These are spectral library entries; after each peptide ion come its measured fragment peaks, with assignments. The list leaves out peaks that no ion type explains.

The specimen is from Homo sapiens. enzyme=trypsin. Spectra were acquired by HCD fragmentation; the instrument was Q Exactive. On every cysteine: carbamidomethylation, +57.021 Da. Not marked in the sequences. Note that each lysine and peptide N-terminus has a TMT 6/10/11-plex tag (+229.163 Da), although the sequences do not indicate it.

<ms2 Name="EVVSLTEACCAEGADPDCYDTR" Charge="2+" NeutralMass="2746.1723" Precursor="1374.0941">
<mz>133.043 136.076 158.092 175.119 213.087 230.170 232.075 258.156 259.140 276.065 276.167 296.106 302.135 324.101 331.218 359.213 361.118 373.118 374.167 391.194 392.105 430.287 439.129 458.282 529.355 536.180 554.156 554.257 557.351 616.389 626.372 644.383 651.208 697.262 714.288 729.473 739.457 757.468 829.318 840.507 858.515 908.361 909.344 926.368 959.561 969.546 987.556 1058.598 1169.447</mz>
<intensity>25 23 32 165 53 265 25 30 69 37 1000 42 20 37 218 695 20 117 41 20 23 204 56 475 98 24 20 26 364 51 129 306 72 46 364 42 70 104 19 38 93 24 57 767 23 35 61 32 22</intensity>
<label>"Imm-C(cam)" "Imm-Y" "y1-NH3" "y1" "int. DP" "whole tag" "int. AC" "y2-H2O" "y2-NH3" "int. DC" "y2" "int. CY-CO" "int. TEA" "int. CY" "a1" "b1" "int. EAC" "int. PDC" "y3-NH3" "y3" "int. ACC" "a2" "int. DCY" "b2" "a3" "int. PDCY" "int. DCYD" "y4" "b3" "a4" "b4-H2O" "b4" "int. PDCYD" "y5-NH3" "y5" "a5" "b5-H2O" "b5" "y6" "b6-H2O" "b6" "y7-H2O" "y7-NH3" "y7" "a7" "b7-H2O" "b7" "b8" "y10"</label>
</ms2>
P(correct): 99%

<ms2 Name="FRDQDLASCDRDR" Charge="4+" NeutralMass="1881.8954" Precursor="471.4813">
<mz>112.087 120.081 133.043 175.119 223.627 230.170 290.146 324.687 352.642 377.240 388.717 404.672 429.221 440.191 446.231 466.980 496.733 502.773 538.292 544.248 554.246 572.803 609.763 618.276 631.341 648.369 675.790 704.279 719.338 791.311 862.349 874.427</mz>
<intensity>93 87 74 580 291 290 135 172 70 98 81 109 91 322 1000 59 397 230 148 163 120 110 114 70 174 87 65 142 77 199 96 115</intensity>
<label>"Imm-R-NH3" "Imm-F" "Imm-C(cam)" "y1" "y3^2" "whole tag" "y2" "b3^2" "y5-NH3^2" "b1" "b4^2" "y6^2" "y3-NH3" "y7^2" "b5^2" "precursor-H2O^4" "y8^2" "b6^2" "b7^2" "y4-NH3" "y9^2" "b8-H2O^2" "y10-NH3^2" "y10^2" "b3-NH3" "b3" "y11^2" "y5-NH3" "b10^2" "y6-NH3" "y7-NH3" "b5-NH3"</label>
</ms2>
P(correct): 99%